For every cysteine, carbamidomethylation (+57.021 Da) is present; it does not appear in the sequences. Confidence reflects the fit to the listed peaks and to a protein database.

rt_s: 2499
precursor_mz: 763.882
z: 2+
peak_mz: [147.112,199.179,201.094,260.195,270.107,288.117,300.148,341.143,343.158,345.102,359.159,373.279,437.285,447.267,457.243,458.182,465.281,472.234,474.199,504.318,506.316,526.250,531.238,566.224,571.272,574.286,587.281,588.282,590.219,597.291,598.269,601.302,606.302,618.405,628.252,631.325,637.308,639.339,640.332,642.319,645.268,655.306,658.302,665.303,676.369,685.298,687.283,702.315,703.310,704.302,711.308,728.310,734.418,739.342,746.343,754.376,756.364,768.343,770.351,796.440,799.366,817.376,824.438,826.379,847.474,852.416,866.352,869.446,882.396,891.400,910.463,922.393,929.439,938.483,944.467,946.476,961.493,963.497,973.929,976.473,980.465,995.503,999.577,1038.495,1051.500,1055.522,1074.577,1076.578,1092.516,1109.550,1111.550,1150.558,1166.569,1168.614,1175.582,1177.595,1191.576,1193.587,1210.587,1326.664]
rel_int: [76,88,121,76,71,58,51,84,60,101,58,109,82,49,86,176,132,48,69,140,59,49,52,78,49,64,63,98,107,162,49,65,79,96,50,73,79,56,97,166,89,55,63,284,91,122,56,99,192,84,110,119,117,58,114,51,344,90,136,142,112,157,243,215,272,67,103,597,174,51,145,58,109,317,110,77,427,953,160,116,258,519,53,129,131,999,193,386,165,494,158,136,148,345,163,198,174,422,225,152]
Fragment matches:
* 147.112 = y1 +K
* 457.243 = y3 +YF
* 642.319 = y5 +GQ
* 756.364 = y6 +N
* 869.446 = y7 +L
* 1055.522 = y8 +W
* 1168.614 = y9 +L
* 1326.664 = y11 +SA
* 288.117 = b3 +AES
* 359.159 = b4 +A
* 472.234 = b5 +L
* 739.342 = y6-NH3
* 852.416 = y7-NH3
* 1038.495 = y8-NH3
* 270.107 = b3-H2O
* 341.143 = b4-H2O
Matches:
- AESALWLNGQYFK	firm, 99%
Elemental formula: C72H103N17O20
Explained intensity: 21%
Backbone bonds with an ion: 9 of 12
Protein: 4Fe-4S Mo/W bis-MGD-type domain-containing protein (PPAR00522_LOCUS2517, A0A7S0YAQ0)
Position in protein: 388-400
Precursor neutral mass: 1525.749 Da

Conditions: Biological source: Polytomella sp. SAG 198.80. Total cell proteins stacked in 12% SDS-PAGE, in-gel trypsin digestion; nanoLC-MS/MS on Ultimate 3000 RSLCnano with C18 column (80 min gradient) and Q Exactive HF; label-free MS1 quantification. Conditions of this sample: strain: SAG 198.80; material: cells; medium: HAP medium with acetate (1 gC/L); time: exponential growth phase. The digestion used trypsin. Instrument = Q Exactive HF.